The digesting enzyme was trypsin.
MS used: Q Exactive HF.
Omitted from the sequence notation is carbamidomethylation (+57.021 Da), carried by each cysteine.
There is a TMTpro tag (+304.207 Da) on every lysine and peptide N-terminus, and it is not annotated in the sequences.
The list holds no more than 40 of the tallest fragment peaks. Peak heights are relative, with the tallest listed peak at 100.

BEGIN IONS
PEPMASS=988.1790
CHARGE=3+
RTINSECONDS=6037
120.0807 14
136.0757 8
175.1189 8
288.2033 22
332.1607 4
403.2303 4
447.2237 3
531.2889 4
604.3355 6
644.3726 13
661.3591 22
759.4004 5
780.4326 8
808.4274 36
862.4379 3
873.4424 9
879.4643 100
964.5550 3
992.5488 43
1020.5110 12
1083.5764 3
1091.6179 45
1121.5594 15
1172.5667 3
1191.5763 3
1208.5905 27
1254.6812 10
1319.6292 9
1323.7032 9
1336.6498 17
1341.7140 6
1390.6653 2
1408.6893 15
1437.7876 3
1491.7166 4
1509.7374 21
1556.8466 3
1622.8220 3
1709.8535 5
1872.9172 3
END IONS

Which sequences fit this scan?
NGQGFALVYSITAQSTFNDLQDLR
Certainty: very strong

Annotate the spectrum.
120.08	imm. F
136.08	imm. Y
175.12	y1
288.20	y2
403.23	y3
531.29	y4
604.34	b3
644.37	y5
661.36	b4
759.40	y6
780.43	a5
808.43	b5
862.44	b6-17
873.44	y7
879.46	b6
964.56	a7
992.55	b7
1020.51	y8
1091.62	b8
1121.56	y9
1208.59	y10
1254.68	b9
1319.63	y11-17
1323.70	b10-18
1336.65	y11
1341.71	b10
1390.67	y12-17
1491.72	y13-17